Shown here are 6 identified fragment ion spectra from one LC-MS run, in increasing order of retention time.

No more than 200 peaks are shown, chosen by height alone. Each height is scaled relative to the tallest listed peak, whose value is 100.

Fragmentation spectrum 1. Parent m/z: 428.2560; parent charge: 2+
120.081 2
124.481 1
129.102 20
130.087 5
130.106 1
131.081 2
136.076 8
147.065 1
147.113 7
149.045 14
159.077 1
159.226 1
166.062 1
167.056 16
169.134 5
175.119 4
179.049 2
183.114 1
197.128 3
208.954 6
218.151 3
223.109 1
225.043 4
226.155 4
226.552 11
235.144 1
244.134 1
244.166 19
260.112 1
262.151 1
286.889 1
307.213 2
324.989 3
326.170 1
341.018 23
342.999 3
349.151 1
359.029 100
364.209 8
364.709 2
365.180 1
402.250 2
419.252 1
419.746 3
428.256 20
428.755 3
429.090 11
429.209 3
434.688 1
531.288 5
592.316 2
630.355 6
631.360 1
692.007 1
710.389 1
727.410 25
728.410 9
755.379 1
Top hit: KPVEINR
Confidence: 98%
Taxon: Fervidobacterium changbaicum
Ions assigned: 175.119 -> y1 | 402.250 -> y3 | 531.288 -> y4 | 630.355 -> y5 | 727.410 -> y6 | 364.209 -> y6 2+ | 226.155 -> b2 | 710.389 -> y6-NH3 | 307.213 -> b3-H2O | 419.252 -> precursor-H2O 2+ | 419.746 -> precursor-NH3 2+ | 428.256 -> precursor 2+ | 364.709 -> y6 2+ M+1 | 428.755 -> precursor 2+ M+1 | 631.360 -> y5 M+1 | 728.410 -> y6 M+1

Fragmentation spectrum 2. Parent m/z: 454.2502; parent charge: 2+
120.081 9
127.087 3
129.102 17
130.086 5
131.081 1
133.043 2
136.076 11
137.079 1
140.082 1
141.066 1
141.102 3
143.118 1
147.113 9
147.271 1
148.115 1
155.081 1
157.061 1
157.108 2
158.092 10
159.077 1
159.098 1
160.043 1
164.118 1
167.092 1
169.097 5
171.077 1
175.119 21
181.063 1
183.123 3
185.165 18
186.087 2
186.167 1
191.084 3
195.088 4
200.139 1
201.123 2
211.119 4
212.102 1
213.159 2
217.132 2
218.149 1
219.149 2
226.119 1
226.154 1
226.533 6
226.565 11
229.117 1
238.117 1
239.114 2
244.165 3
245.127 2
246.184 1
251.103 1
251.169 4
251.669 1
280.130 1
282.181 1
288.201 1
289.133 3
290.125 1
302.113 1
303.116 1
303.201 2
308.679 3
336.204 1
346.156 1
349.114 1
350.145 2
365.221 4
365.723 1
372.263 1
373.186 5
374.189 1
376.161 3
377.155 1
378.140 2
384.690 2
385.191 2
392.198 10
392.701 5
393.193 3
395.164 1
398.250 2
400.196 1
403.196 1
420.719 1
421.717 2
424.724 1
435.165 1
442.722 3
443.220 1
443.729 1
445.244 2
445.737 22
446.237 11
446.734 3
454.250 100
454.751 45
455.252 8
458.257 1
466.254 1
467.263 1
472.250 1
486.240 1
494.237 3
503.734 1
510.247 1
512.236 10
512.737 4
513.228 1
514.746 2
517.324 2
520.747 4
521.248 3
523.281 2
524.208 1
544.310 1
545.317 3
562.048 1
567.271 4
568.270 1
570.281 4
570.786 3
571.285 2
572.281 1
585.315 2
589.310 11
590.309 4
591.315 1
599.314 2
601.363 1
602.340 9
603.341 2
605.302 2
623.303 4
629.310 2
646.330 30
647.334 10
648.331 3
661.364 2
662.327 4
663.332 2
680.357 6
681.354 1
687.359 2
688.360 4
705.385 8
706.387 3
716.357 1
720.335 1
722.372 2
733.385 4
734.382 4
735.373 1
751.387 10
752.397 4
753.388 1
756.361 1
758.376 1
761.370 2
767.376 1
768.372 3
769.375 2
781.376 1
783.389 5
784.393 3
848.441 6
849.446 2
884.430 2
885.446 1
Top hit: RALGFGMR
Confidence: 99%
Taxon: Fervidobacterium changbaicum
Ions assigned: 175.119 -> y1 | 510.247 -> y4 | 567.271 -> y5 | 680.357 -> y6 | 751.387 -> y7 | 398.250 -> b4 | 545.317 -> b5 | 602.340 -> b6 | 733.385 -> b7 | 157.108 -> y1-H2O | 158.092 -> y1-NH3 | 289.133 -> y2-NH3 | 346.156 -> y3-NH3 | 211.119 -> b2-NH3 | 585.315 -> b6-NH3 | 716.357 -> b7-NH3 | 517.324 -> a5 | 705.385 -> a7 | 445.244 -> precursor-H2O 2+ | 445.737 -> precursor-NH3 2+ | 454.250 -> precursor 2+ | 120.081 -> imm F | 159.098 -> y1-NH3 M+1 | 446.237 -> precursor-NH3 2+ M+1 | 446.734 -> precursor-NH3 2+ M+2 | 454.751 -> precursor 2+ M+1 | 455.252 -> precursor 2+ M+2 | 568.270 -> y5 M+1 | 603.341 -> b6 M+1 | 706.387 -> a7 M+1 | 734.382 -> b7 M+1 | 752.397 -> y7 M+1

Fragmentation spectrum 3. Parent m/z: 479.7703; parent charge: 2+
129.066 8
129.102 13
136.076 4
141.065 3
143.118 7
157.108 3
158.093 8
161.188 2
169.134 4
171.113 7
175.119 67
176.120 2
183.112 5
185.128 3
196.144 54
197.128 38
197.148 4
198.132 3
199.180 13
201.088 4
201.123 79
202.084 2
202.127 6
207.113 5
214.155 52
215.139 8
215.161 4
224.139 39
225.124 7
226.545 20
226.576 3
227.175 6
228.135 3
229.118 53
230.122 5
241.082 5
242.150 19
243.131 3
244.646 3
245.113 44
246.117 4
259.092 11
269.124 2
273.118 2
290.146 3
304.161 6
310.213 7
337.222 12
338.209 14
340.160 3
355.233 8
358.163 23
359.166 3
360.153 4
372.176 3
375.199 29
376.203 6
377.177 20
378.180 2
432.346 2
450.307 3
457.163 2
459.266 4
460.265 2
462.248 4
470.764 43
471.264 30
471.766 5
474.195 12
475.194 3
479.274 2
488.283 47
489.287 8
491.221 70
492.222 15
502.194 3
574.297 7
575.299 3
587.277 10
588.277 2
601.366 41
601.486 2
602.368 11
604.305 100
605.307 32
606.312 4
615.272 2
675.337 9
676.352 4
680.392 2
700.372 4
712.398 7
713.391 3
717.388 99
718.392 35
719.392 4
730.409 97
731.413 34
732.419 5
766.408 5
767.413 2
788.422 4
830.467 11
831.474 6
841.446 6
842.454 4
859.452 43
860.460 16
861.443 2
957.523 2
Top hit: QLILNSDR
Confidence: 99%
Taxon: Fervidobacterium changbaicum
Ions assigned: 175.119 -> y1 | 290.146 -> y2 | 377.177 -> y3 | 491.221 -> y4 | 604.305 -> y5 | 717.388 -> y6 | 830.467 -> y7 | 242.150 -> b2 | 355.233 -> b3 | 157.108 -> y1-H2O | 158.093 -> y1-NH3 | 273.118 -> y2-NH3 | 359.166 -> y3-H2O | 360.153 -> y3-NH3 | 474.195 -> y4-NH3 | 587.277 -> y5-NH3 | 224.139 -> b2-H2O | 225.124 -> b2-NH3 | 337.222 -> b3-H2O | 338.209 -> b3-NH3 | 450.307 -> b4-H2O | 766.408 -> b7-H2O | 214.155 -> a2 | 470.764 -> precursor-H2O 2+ | 199.180 -> internal LI-CO | 227.175 -> internal LI | 228.135 -> internal LN | 176.120 -> y1 M+1 | 215.161 -> a2 M+1 | 378.180 -> y3 M+1 | 471.264 -> precursor-H2O 2+ M+1 | 471.766 -> precursor-H2O 2+ M+2 | 475.194 -> y4-NH3 M+1 | 492.222 -> y4 M+1 | 588.277 -> y5-NH3 M+1 | 605.307 -> y5 M+1 | 606.312 -> y5 M+2 | 718.392 -> y6 M+1 | 719.392 -> y6 M+2 | 767.413 -> b7-H2O M+1 | 831.474 -> y7 M+1

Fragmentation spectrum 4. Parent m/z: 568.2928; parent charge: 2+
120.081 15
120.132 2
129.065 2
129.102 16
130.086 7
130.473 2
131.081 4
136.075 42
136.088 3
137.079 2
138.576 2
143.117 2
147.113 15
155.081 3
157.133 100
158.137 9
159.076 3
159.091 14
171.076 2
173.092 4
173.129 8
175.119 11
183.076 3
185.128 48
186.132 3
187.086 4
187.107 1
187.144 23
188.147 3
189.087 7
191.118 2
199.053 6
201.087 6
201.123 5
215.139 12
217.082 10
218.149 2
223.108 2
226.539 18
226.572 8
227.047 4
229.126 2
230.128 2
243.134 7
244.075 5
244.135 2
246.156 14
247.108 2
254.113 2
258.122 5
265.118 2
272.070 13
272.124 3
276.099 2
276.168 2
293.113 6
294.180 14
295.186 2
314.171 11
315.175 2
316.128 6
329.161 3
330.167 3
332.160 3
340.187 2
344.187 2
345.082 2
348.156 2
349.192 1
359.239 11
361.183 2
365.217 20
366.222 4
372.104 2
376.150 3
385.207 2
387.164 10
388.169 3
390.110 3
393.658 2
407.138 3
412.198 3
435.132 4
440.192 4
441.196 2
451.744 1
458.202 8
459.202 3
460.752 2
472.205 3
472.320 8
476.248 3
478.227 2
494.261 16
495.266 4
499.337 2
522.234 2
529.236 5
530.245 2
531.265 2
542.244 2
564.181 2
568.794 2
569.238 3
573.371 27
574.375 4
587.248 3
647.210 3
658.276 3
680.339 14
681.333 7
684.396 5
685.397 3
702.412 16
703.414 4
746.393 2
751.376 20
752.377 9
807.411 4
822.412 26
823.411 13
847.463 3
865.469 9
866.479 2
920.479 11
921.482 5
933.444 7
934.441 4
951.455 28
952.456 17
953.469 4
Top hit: ALEAAWEAFK
Confidence: 99%
Taxon: Fervidobacterium changbaicum
Ions assigned: 147.113 -> y1 | 294.180 -> y2 | 365.217 -> y3 | 494.261 -> y4 | 680.339 -> y5 | 751.376 -> y6 | 822.412 -> y7 | 951.455 -> y8 | 185.128 -> b2 | 314.171 -> b3 | 385.207 -> b4 | 129.102 -> y1-H2O | 130.086 -> y1-NH3 | 276.168 -> y2-H2O | 476.248 -> y4-H2O | 332.160 -> y5-NH3 2+ | 933.444 -> y8-H2O | 157.133 -> a2 | 173.092 -> internal EA-CO | 183.076 -> internal EA-H2O | 201.087 -> internal EA | 215.139 -> internal LE-CO | 230.128 -> internal AW-CO | 243.134 -> internal LE | 254.113 -> internal EAA-H2O | 258.122 -> internal AW | 272.124 -> internal EAA | 316.128 -> internal WE | 329.161 -> internal AAW | 348.156 -> internal EAF | 387.164 -> internal AWE | 458.202 -> internal EAAW | 120.081 -> imm F | 159.091 -> imm W | 158.137 -> a2 M+1 | 186.132 -> b2 M+1 | 244.135 -> internal LE M+1 | 295.186 -> y2 M+1 | 315.175 -> b3 M+1 | 366.222 -> y3 M+1 | 388.169 -> internal AWE M+1 | 459.202 -> internal EAAW M+1 | 495.266 -> y4 M+1 | 752.377 -> y6 M+1 | 823.411 -> y7 M+1 | 934.441 -> y8-H2O M+1 | 952.456 -> y8 M+1

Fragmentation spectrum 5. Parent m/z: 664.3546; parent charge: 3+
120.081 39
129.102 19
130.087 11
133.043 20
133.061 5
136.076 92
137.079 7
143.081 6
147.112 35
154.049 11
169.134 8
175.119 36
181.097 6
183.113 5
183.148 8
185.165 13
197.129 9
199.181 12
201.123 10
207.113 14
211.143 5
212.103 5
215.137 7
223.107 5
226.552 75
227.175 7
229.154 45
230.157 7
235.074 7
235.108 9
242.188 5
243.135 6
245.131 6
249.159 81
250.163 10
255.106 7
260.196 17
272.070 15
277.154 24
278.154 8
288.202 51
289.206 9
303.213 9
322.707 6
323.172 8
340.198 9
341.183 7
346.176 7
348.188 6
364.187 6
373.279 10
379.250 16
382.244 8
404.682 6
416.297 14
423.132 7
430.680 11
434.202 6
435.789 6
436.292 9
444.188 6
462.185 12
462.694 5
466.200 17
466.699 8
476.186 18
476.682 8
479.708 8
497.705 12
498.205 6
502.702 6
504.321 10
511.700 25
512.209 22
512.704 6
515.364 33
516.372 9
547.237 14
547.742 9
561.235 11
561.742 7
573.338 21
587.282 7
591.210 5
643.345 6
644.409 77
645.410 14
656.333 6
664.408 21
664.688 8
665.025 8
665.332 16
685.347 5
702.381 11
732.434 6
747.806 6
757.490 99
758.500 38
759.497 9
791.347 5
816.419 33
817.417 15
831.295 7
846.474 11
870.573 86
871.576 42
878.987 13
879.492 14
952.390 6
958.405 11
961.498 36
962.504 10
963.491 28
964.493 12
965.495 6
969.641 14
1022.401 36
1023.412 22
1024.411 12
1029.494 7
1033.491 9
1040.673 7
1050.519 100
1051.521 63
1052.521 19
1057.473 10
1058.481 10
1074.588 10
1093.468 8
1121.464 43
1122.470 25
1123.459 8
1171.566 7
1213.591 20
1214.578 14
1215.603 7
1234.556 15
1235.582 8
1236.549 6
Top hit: SM(ox)DDRIGC(cam)AVIIEVLKR
Confidence: 99%
Taxon: Fervidobacterium changbaicum
Ions assigned: 175.119 -> y1 | 303.213 -> y2 | 416.297 -> y3 | 515.364 -> y4 | 644.409 -> y5 | 322.707 -> y5 2+ | 757.490 -> y6 | 379.250 -> y6 2+ | 870.573 -> y7 | 435.789 -> y7 2+ | 969.641 -> y8 | 1040.673 -> y9 | 878.987 -> y15 2+ | 235.074 -> b2 | 476.186 -> b8 2+ | 1022.401 -> b9 | 511.700 -> b9 2+ | 1121.464 -> b10 | 561.235 -> b10 2+ | 1234.556 -> b11 | 958.405 -> b9-CH4SO | 502.702 -> b9-H2O 2+ | 1057.473 -> b10-CH4SO | 1093.468 -> a10 | 133.043 -> imm C(cam) | 516.372 -> y4 M+1 | 561.742 -> b10 2+ M+1 | 645.410 -> y5 M+1 | 758.500 -> y6 M+1 | 759.497 -> y6 M+2 | 871.576 -> y7 M+1 | 879.492 -> y15 2+ M+1 | 1023.412 -> b9 M+1 | 1024.411 -> b9 M+2 | 1058.481 -> b10-CH4SO M+1 | 1122.470 -> b10 M+1
Likely interfering peptide: IYSFNEGLDLR (2+), giving 277.154 -> b2 | 288.202 -> y2 | 364.187 -> b3 | 816.419 -> y7 | 963.491 -> y8 | 1050.519 -> y9

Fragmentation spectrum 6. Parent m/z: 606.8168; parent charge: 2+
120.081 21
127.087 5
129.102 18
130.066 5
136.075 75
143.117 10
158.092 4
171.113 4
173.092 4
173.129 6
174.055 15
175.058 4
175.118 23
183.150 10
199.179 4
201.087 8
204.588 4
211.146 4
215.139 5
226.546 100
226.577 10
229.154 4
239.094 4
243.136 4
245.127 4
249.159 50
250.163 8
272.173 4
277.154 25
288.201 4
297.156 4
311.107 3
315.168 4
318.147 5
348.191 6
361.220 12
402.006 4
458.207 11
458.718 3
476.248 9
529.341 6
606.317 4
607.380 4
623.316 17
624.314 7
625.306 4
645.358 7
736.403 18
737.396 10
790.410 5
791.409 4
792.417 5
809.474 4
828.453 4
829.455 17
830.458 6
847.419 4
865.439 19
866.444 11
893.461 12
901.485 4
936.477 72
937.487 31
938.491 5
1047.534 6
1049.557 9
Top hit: YLAELFDVSR
Confidence: 99%
Taxon: Fervidobacterium changbaicum
Ions assigned: 175.118 -> y1 | 361.220 -> y3 | 476.248 -> y4 | 623.316 -> y5 | 736.403 -> y6 | 865.439 -> y7 | 936.477 -> y8 | 1049.557 -> y9 | 277.154 -> b2 | 348.191 -> b3 | 737.396 -> b6 | 158.092 -> y1-NH3 | 245.127 -> y2-NH3 | 847.419 -> y7-H2O | 249.159 -> a2 | 173.092 -> internal AE-CO | 201.087 -> internal AE | 215.139 -> internal EL-CO | 243.136 -> internal EL | 120.081 -> imm F | 136.075 -> imm Y | 250.163 -> a2 M+1 | 624.314 -> y5 M+1 | 866.444 -> y7 M+1 | 937.487 -> y8 M+1 | 938.491 -> y8 M+2

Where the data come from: Sample organism: Fervidobacterium changbaicum. Bead-beating protein extraction, short SDS-PAGE migration, single band excision, cysteine alkylation, trypsin digestion; Exploris 480 data-dependent acquisition, label-free spectral counting. Recorded for this sample: strain: CBS-1; genome: CP026721. Protease used: trypsin. What were the spectra measured on? Orbitrap Exploris 480.